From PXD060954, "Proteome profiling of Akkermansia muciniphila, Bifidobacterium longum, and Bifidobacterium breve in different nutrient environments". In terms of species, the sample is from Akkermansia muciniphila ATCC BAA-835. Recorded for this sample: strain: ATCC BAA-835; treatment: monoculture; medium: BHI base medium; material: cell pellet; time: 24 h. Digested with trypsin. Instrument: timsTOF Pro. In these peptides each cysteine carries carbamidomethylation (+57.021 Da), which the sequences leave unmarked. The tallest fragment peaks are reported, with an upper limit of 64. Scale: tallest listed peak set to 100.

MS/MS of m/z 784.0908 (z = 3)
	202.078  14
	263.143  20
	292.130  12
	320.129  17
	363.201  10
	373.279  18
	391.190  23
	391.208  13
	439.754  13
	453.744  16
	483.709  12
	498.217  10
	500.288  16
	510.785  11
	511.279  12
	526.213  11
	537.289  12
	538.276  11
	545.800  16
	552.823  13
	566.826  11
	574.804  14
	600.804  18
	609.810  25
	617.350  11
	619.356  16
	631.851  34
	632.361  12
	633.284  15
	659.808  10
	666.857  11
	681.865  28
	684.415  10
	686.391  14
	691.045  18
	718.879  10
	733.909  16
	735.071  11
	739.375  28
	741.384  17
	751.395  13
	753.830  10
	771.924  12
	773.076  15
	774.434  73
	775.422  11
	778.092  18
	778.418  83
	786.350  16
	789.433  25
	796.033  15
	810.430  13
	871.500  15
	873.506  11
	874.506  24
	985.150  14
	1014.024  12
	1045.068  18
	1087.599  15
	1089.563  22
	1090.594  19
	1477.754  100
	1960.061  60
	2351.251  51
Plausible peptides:
1. VYQPIHAPILETDVNSAELIK (good)
Molecular formula: C107H172N26O33; Monoisotopic mass: 2349.2580 Da; Precursor error: -3.2 ppm; Bonds covered: 9 of 20; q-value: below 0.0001; Protein match: UDP-glucose 6-dehydrogenase (Amuc_1435, B2UKY4); Organism: Akkermansia muciniphila; Measured neutral mass: 2349.251 Da; Order not shown by the fragments: V1-Y2, P4-P8, N15-E18, L19-K21
Peak labels:
263.14	b2+
292.13	int YQ
363.20	a3+
373.28	y3+
391.19	b3+
453.74	b8++
566.83	b10++
600.80	y11-H2O++
609.81	y11++
681.87	b12++
739.38	b13++
774.43	y7+
778.09	parent-H2O+++
778.42	parent-NH3+++
873.51	y8+
1089.56	y10+
1477.75	b13+
1960.06	y18+